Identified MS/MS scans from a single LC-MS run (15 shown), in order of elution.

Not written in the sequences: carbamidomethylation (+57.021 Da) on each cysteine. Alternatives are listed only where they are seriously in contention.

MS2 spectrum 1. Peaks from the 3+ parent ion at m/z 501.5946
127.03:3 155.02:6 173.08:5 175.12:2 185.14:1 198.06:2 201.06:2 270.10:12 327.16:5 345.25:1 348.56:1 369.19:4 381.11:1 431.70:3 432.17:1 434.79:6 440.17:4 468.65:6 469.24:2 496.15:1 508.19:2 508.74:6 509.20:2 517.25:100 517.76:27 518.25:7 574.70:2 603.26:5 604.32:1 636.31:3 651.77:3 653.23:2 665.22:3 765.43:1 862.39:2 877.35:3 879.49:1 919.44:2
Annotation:
517.25 y10^2
270.10 a3
468.65 y9^2
603.26 y12^2
173.08 a2
369.19 y3
440.17 y8^2
651.77 y13^2
636.31 y6-NH3
919.44 y9-NH3
175.12 y1
879.49 y8
Rank 1: LSPGDPGPEGARPPR [high, 99%]
Modified residues: none | Formula: C64H103N21O21 | Explained intensity: 61% | Observed mass: 1501.762 Da

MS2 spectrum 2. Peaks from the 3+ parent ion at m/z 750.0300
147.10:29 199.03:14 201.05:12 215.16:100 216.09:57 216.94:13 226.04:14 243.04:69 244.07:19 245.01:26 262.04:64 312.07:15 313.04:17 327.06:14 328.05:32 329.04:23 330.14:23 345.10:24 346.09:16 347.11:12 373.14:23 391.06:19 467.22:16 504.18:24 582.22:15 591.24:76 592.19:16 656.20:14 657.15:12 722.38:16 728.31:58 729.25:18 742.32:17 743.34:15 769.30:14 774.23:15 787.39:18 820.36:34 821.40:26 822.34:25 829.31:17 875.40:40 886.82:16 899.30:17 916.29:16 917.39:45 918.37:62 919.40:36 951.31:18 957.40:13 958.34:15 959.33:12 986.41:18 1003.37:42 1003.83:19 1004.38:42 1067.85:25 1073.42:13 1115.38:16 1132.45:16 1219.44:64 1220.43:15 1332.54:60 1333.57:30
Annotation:
215.16 a2
591.24 y5
243.04 b2
1219.44 y10
262.04 y2
1332.54 y11
728.31 y6
1004.38 y8
1003.37 y17^2
875.40 y7
820.36 b14-H2O^2
1333.57 y11+i
147.10 y1
245.01 y2-NH3
1067.85 y18^2
504.18 y4
330.14 b3
391.06 y3
986.41 y8-H2O
729.25 y6+i
899.30 b8-NH3
829.31 b14^2
886.82 y15-H2O^2
592.19 y5+i
1115.38 y9-NH3
916.29 b8
1132.45 y9
1220.43 y10+i
582.22 b15^3
312.07 b3-H2O
774.23 y13^2
Rank 1: IESQENSKLSQEFHSLEDK [high, 99%]
Modified residues: none | Formula: C95H150N26O37 | Explained intensity: 60% | Observed mass: 2247.068 Da

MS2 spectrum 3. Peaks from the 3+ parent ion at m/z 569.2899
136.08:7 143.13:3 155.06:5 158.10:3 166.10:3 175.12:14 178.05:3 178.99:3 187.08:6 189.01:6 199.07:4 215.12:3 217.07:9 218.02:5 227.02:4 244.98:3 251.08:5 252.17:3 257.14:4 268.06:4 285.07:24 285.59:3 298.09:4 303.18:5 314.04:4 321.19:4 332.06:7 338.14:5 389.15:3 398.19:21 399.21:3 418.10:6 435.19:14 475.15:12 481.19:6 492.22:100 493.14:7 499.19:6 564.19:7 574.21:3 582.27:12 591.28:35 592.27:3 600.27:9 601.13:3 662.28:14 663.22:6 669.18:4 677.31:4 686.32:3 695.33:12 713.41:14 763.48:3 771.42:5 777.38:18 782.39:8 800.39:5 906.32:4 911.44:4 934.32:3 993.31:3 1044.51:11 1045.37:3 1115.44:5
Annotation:
492.22 y4
591.28 y5
285.07 b2
398.19 b3
777.38 y7
175.12 y1
435.19 y3
662.28 y6
713.41 b6
582.27 b5-H2O
475.15 y4-NH3
695.33 b6-H2O
1044.51 b9
600.27 b5
782.39 b7-H2O
493.14 y4+i
136.08 immonium Y
663.22 y6+i
499.19 b4
481.19 b4-H2O
1115.44 b10
338.14 y2
800.39 b7
906.32 y8
911.44 b8-H2O
257.14 a2
592.27 y5+i
399.21 b3+i
601.13 b5+i
1045.37 b9+i
389.15 y7^2
574.21 y5-NH3
Rank 1: FHITTLSEDAVGPYR [high, 99%]
Modified residues: none | Formula: C77H116N20O24 | Explained intensity: 74% | Observed mass: 1704.848 Da

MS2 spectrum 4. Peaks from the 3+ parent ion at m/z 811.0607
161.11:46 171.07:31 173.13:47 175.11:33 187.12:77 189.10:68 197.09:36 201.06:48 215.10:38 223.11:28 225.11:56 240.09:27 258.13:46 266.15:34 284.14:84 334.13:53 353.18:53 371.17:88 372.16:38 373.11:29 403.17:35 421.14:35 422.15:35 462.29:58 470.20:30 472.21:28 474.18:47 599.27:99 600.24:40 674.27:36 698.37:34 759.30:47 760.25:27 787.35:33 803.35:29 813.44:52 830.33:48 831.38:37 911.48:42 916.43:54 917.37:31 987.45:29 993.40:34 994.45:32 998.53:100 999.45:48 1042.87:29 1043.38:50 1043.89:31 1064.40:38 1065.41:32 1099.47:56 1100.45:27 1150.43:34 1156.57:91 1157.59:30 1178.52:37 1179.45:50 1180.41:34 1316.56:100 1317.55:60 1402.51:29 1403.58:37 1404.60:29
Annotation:
1316.56 y12
998.53 y9
599.27 y5
1156.57 y11
1317.55 y12+i
462.29 y4
1099.47 y10
916.43 b9
999.45 y9+i
911.48 y8
600.24 y5+i
674.27 b7
698.37 y6
787.35 b8
175.11 y1
917.37 b9+i
1157.59 y11+i
987.45 b10
472.21 b5
240.09 a3
1100.45 y10+i
Rank 1: LPGFGDSIEAQCGTSVNVHSSLR [high, 98%]
Modified residues: only the fixed ones | Formula: C102H163N31O36S | Explained intensity: 37% | Observed mass: 2430.160 Da

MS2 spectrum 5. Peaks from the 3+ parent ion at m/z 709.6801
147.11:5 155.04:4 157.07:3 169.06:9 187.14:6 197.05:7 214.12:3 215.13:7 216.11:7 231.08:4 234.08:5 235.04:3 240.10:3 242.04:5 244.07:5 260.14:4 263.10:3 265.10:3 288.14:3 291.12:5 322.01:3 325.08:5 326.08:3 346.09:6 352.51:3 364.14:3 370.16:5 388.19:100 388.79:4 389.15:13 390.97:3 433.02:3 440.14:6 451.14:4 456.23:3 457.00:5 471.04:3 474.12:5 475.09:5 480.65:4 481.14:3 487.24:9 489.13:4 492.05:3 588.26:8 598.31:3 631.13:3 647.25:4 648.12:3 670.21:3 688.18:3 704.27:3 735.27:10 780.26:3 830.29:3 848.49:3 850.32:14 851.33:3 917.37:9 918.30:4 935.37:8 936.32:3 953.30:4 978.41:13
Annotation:
388.19 y4
850.32 y8
978.41 y9
735.27 y7
487.24 y5
588.26 y6
935.37 b10-H2O
215.13 b2
197.05 b2-H2O
187.14 a2
370.16 y4-H2O
234.08 y2
291.12 y3
147.11 y1
953.30 b10
647.25 b6-H2O
704.27 b7-H2O
936.32 b10-H2O+i
851.33 y8+i
Rank 1: ITYGETGGSSPVQDFTVPGSK [high, 99%]
Modified residues: none | Formula: C93H143N23O34 | Explained intensity: 54% | Observed mass: 2126.018 Da

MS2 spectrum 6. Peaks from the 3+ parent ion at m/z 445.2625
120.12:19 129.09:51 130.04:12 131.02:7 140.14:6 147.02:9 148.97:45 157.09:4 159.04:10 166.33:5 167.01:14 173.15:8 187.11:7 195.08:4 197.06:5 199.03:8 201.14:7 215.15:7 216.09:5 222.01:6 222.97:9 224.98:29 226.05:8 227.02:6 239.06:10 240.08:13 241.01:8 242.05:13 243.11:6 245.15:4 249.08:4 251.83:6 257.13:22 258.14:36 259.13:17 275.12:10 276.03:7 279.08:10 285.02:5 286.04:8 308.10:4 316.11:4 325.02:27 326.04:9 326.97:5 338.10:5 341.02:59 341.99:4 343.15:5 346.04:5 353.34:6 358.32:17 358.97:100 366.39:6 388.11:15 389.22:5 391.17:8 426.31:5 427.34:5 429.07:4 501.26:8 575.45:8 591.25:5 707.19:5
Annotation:
129.09 y1-H2O
257.13 y2-H2O
120.12 immonium F
388.11 y3
242.05 b2
279.08 b5-H2O^2
239.06 b4^2
275.12 y2
147.02 y1
501.26 y4
Rank 1: LKFSVEEIIQK [high, 99%]
Modified residues: none | Formula: C62H104N14O18 | Explained intensity: 21% | Observed mass: 1332.766 Da

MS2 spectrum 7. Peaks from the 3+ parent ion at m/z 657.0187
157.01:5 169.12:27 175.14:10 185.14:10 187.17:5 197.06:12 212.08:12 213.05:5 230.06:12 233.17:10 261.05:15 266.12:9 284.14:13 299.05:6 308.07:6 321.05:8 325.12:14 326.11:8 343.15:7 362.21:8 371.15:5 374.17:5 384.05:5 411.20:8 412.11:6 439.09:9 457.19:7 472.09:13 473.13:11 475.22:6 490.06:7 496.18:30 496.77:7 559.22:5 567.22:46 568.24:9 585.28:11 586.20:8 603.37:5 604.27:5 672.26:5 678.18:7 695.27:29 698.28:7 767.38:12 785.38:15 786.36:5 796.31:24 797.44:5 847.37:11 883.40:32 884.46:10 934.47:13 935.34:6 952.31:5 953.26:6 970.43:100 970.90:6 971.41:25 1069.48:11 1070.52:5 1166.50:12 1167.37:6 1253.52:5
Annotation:
970.43 y9
567.22 y5
883.40 y8
496.18 y4
695.27 y6
796.31 y7
785.38 b7-H2O
325.12 b3-H2O
284.14 y5^2
230.06 b2
212.08 b2-H2O
1166.50 y11
1069.48 y10
585.28 b5-H2O
884.46 y8+i
175.14 y1
439.09 y3
568.24 y5+i
321.05 y2-NH3
698.28 b6-H2O
678.18 y6-NH3
490.06 b4
343.15 b3
1167.37 y11+i
797.44 y7+i
1070.52 y10+i
603.37 b5
157.01 y1-H2O
1253.52 y12
Rank 1: QTIFLLSPVSSTQAGTYR [high, 99%]
Modified residues: none | Formula: C88H141N23O28 | Explained intensity: 60% | Observed mass: 1968.034 Da

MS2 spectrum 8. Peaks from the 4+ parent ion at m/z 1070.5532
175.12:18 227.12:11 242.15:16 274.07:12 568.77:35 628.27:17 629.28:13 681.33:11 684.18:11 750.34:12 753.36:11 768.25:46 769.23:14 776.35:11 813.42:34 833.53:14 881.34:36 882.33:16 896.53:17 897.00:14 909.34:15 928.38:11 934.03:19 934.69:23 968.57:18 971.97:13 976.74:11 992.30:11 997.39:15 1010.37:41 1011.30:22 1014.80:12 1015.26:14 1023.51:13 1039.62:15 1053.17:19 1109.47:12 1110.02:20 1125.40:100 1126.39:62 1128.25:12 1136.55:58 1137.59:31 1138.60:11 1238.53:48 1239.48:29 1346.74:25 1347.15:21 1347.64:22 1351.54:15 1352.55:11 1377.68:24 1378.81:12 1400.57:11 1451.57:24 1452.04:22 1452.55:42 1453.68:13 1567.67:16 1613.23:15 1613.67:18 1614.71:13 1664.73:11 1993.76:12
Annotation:
1125.40 y9
1126.39 y9+i
1238.53 y10
768.25 y6
1010.37 y8
881.34 y7
1239.48 y10+i
1346.74 y36^3
1451.57 y25^2
1377.68 b13
1011.30 y8+i
1110.02 y19^2
934.03 b26^3
175.12 y1
1613.67 y28^2
882.33 y7+i
1567.67 y13
242.15 b2
1351.54 y11
997.39 y17^2
909.34 b9-NH3
769.23 y6+i
750.34 y6-H2O
1014.80 b28^3
1993.76 y17
1378.81 b13+i
1400.57 b26^2
1352.55 y11+i
992.30 y8-H2O
681.33 y5
Rank 1: LKPATDKDGKPLLPEAEEKPKPLSESELIDELSEDFDR [fairly high, 90%]
Modified residues: none | Formula: C188H304N46O67 | Explained intensity: 54% | Observed mass: 4278.184 Da

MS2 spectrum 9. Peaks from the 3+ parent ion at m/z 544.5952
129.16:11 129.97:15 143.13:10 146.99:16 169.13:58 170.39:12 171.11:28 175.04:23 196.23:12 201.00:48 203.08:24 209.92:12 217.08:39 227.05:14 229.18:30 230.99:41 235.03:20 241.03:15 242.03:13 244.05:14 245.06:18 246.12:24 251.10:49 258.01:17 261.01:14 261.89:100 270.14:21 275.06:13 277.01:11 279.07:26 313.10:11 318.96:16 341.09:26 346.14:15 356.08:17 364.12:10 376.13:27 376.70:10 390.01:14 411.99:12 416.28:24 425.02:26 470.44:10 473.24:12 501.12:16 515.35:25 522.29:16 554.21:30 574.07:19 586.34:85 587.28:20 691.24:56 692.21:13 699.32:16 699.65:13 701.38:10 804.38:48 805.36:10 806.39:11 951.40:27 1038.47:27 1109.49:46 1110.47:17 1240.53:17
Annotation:
261.89 y2
691.24 y5
804.38 y6
1109.49 y9
217.08 a2
554.21 y4
951.40 y7
1038.47 y8
341.09 b6^2
425.02 y3
175.04 y1
245.06 b2
1110.47 y9+i
1240.53 y10
346.14 y5^2
227.05 b2-H2O
244.05 y2-H2O
692.21 y5+i
805.36 y6+i
364.12 a3
Rank 1: IMFMASFLHEYSR [high, 99%]
Modified residues: none | Formula: C75H110N18O19S2 | Explained intensity: 38% | Observed mass: 1630.764 Da

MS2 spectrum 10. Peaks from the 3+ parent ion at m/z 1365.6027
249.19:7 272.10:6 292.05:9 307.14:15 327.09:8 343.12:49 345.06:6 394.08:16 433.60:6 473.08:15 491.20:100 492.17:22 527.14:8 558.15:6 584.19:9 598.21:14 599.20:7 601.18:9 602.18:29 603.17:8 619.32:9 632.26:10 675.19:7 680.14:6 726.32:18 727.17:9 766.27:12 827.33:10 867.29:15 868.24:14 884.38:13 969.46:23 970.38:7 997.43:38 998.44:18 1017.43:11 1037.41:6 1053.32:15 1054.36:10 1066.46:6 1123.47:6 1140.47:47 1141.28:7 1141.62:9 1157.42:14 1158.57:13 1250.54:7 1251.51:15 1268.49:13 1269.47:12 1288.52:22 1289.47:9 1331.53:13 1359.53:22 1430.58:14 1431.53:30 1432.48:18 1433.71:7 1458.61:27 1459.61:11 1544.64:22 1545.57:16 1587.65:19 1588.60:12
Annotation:
491.20 y4
343.12 b3
1140.47 y10
997.43 b10
1431.53 y12
602.18 y5-NH3
1458.61 b14
969.46 a10
1544.64 y13
1359.53 b13
492.17 y4+i
1288.52 b12
1587.65 b15
726.32 b7
998.44 b10+i
1432.48 y12+i
394.08 y3
1545.57 y13+i
867.29 y7
1053.32 y9
307.14 y2
1251.51 y11-NH3
473.08 y4-H2O
1430.58 a14
598.21 b6
1157.42 b11
1331.53 a13
884.38 b9
1158.57 b11+i
1268.49 y11
766.27 y6
1588.60 b15+i
1269.47 y11+i
1017.43 b19^2
1459.61 b14+i
827.33 b8
1054.36 y9+i
601.18 y5-H2O
619.32 y5
727.17 b7+i
1289.47 b12+i
603.17 y5-NH3+i
599.20 b6+i
1141.28 y10+i
1250.54 y11-H2O
680.14 b13^2
1123.47 y10-NH3
Rank 1: RADPSAQTGICMAVEGDNCVFDGVIYQSGETFQPSCK [high, 99%]
Modified residues: only the fixed ones | Formula: C171H264N48O61S4 | Explained intensity: 87% | Observed mass: 4093.786 Da

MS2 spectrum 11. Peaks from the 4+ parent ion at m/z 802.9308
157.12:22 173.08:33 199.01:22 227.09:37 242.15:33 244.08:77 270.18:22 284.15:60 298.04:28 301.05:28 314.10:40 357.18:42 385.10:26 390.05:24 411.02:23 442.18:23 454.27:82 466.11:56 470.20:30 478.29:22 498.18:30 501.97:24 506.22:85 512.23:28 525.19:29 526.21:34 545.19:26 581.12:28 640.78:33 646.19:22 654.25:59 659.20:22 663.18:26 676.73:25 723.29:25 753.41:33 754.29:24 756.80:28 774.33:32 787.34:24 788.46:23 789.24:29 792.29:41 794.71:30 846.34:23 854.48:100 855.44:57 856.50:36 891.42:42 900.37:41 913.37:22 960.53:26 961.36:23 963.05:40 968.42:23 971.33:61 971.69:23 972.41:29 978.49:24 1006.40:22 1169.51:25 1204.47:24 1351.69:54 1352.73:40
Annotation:
854.48 y8
506.22 b4
454.27 y4
244.08 y2
971.33 b9
654.25 y6
855.44 y8+i
1351.69 y13
357.18 y3
1352.73 y13+i
753.41 y7
525.19 y5
978.49 b19^2
478.29 a4
Rank 1: KYTLPPGVDPTQVSSSLSPEGTLTVEAPLPK [fairly high, 90%]
Modified residues: none | Formula: C144H234N34O48 | Explained intensity: 34% | Observed mass: 3207.694 Da

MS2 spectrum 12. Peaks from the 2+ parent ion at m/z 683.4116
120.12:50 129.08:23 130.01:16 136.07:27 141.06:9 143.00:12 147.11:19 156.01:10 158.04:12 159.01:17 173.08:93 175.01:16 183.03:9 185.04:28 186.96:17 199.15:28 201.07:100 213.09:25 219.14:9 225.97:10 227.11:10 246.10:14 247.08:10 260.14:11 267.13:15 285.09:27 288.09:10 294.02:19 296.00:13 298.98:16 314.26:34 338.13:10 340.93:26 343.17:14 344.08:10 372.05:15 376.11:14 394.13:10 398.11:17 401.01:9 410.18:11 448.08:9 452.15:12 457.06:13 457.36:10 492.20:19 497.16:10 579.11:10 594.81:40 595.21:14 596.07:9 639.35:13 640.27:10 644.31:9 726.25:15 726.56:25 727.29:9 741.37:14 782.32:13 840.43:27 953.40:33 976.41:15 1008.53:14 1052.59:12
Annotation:
201.07 b2
173.08 a2
120.12 immonium F
314.26 b3
953.40 y8
136.07 immonium Y
840.43 y7
129.08 y1-H2O
147.11 y1
294.02 y2
741.37 y6
457.06 y3
1052.59 y9
183.03 b2-H2O
Rank 1: TVLVLVNAVYFK [high, 99%]
Modified residues: none | Formula: C67H108N14O16 | Explained intensity: 39% | Observed mass: 1364.809 Da

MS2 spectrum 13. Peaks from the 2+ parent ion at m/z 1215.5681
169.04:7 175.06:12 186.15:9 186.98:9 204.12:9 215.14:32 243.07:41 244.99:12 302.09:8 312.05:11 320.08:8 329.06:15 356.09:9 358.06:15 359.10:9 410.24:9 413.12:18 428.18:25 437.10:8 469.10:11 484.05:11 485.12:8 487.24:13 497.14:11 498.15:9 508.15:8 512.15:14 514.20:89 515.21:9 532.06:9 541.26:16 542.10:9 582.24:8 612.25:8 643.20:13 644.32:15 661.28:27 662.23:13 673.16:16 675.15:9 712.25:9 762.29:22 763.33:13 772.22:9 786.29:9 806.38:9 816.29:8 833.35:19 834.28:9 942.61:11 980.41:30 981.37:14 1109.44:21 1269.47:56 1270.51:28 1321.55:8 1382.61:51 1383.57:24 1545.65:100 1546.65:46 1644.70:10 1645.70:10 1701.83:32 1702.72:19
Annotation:
1545.65 y13
514.20 y5
1269.47 y11
1382.61 y12
1546.65 y13+i
243.07 b2
1701.83 y15
215.14 a2
980.41 y9
1270.51 y11+i
661.28 y6
1383.57 y12+i
762.29 y7
1109.44 y10
1702.72 y15+i
833.35 y8
644.32 y6-NH3
329.06 y3-NH3
981.37 y9+i
763.33 y7+i
662.23 y6+i
643.20 y6-H2O
175.06 y1
497.14 y5-NH3
1645.70 y14+i
1644.70 y14
786.29 b7
356.09 b3
712.25 b6-NH3
515.21 y5+i
834.28 y8+i
1321.55 b11
816.29 y8-NH3
582.24 b5-H2O
Rank 1: LELEDEGVYICEFATFPAGNR [high, 99%]
Modified residues: only the fixed ones | Formula: C108H160N26O36S | Explained intensity: 72% | Observed mass: 2429.122 Da

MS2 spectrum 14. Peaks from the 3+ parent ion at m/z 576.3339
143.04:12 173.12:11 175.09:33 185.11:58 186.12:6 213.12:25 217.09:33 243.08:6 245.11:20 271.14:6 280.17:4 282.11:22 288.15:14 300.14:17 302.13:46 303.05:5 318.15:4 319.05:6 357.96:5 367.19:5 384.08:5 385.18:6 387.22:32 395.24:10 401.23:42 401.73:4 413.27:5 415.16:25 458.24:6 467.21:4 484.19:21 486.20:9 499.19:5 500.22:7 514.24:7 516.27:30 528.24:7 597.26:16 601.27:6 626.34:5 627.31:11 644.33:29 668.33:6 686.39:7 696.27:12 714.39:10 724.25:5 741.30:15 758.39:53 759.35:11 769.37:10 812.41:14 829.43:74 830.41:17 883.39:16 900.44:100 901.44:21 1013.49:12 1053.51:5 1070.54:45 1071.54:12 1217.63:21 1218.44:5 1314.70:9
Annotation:
900.44 y8
829.43 y7
185.11 a2
758.39 y6
1070.54 y10
401.23 y3
175.09 y1
516.27 y4
644.33 y5
213.12 b2
415.16 y7^2
282.11 b3-H2O
1217.63 y11
901.44 y8+i
300.14 b3
830.41 y7+i
597.26 b12-H2O^2
883.39 y8-NH3
741.30 y6-NH3
812.41 y7-NH3
288.15 y2
1013.49 y9
1071.54 y10+i
696.27 b7-H2O
759.35 y6+i
627.31 y5-NH3
395.24 b4-H2O
714.39 b7 or y13^2
1314.70 y12
686.39 a7
271.14 y2-NH3
413.27 b4
1053.51 y10-NH3
1218.44 y11+i
626.34 y5-H2O
Rank 1: LVSLPFGIAANQDLIR [high, 99%]
Modified residues: none | Formula: C79H131N21O22 | Explained intensity: 73% | Observed mass: 1725.980 Da

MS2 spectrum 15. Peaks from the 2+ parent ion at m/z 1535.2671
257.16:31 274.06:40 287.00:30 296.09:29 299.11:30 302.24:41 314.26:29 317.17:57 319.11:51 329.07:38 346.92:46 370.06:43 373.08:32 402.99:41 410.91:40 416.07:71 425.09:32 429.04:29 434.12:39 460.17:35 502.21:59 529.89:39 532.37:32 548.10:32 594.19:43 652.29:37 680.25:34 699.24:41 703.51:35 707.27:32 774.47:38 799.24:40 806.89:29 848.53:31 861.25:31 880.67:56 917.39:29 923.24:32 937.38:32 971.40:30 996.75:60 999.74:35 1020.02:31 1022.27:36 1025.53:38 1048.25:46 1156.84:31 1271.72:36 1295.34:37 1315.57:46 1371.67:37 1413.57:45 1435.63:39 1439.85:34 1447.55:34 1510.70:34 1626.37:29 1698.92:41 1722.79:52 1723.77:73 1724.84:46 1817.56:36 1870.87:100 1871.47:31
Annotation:
416.07 b3-H2O
502.21 y4
1722.79 y16
319.11 a2
346.92 b2
402.99 y3
274.06 y2
434.12 b3
329.07 b2-H2O
1510.70 y14
Rank 1: CWSIIENLAIFPDTVTGSEFSSLVEVR [fairly high, 90%]
Modified residues: only the fixed ones | Formula: C138H213N33O44S | Explained intensity: 19% | Observed mass: 3068.520 Da

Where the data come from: Protease used: trypsin. Acquired with HCD fragmentation. Low-resolution MS/MS; allow 0.5 m/z on fragment masses.